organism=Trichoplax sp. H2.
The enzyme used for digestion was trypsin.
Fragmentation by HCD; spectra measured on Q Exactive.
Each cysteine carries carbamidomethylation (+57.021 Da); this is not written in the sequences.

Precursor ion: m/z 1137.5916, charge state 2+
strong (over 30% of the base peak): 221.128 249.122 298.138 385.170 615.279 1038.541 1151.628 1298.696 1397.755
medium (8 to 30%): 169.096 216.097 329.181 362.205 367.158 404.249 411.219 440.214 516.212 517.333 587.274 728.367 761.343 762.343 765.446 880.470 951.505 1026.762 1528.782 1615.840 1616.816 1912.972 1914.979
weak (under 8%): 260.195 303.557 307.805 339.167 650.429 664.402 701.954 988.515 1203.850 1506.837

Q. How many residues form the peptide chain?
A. Length: 21 residues.

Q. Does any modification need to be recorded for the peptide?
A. None to report.

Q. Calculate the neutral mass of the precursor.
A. First m/z − 1.00728, then × 2: 2273.169 Da.

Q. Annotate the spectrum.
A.
169.096 internal PA
221.128 a2
249.122 b2
260.195 y2
298.138 internal PAE
362.205 b3
385.170 internal PAES
404.249 y4
411.219 internal LPAE
516.212 internal PAESM
517.333 y5
615.279 internal PAESMV
664.402 y6
728.367 b7-H2O
765.446 y7
880.470 y8
951.505 y9
1038.541 y10
1151.628 y11
1298.696 y12
1397.755 y13
1528.782 y14
1615.840 y15
1912.972 y18

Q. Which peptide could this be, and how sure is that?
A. TFLPAESMVFLSADTFLGSIK 99%

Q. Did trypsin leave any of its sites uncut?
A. It has none.

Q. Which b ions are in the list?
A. b2 and b3.

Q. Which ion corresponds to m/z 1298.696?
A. The ion y12 accounts for m/z 1298.696: the last 12 residues (FLSADTFLGSIK), charge 1+.

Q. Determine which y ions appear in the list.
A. y2, y4, y5, y6, y7, y8, y9, y10, y11, y12, y13, y14, y15 and y18.